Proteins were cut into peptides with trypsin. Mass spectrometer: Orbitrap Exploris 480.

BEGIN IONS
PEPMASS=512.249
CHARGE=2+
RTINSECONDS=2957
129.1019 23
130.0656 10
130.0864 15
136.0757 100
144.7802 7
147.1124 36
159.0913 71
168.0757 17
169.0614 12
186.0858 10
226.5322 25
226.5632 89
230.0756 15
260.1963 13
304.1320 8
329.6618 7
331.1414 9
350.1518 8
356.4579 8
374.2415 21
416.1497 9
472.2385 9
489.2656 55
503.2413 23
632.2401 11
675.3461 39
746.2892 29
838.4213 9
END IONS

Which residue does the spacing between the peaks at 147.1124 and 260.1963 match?
The step is 113.0839; leucine or isoleucine (L/I) has residue mass 113.0841 and matches it.

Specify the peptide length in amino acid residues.
Peptide length = 8 residues.

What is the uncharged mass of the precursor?
1022.483 Da. Working: subtract the proton mass 1.00728 from the m/z, then multiply by 2.

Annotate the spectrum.
136.0757 is imm. Y, 159.0913 is imm. W, 489.2656 is y4, 675.3461 is y5, 147.1124 is y1, 746.2892 is b6-H2O, 503.2413 is precursor-H2O++, 129.1019 is y1-H2O, 374.2415 is y3, 168.0757 is b2-H2O, 130.0864 is y1-NH3, 230.0756 is int DN, 260.1963 is y2, 169.0614 is b2-NH3, 632.2401 is b5-H2O, 186.0858 is b2, 331.1414 is b3-H2O, 472.2385 is y4-NH3, 350.1518 is int YW, 329.6618 is y5-NH3++

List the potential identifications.
* QGYWDNLK (near certain, 99%)

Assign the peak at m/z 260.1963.
At m/z 260.1963: y2, corresponding to the last 2 residues (LK), charge 1+.

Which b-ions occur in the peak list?
b2.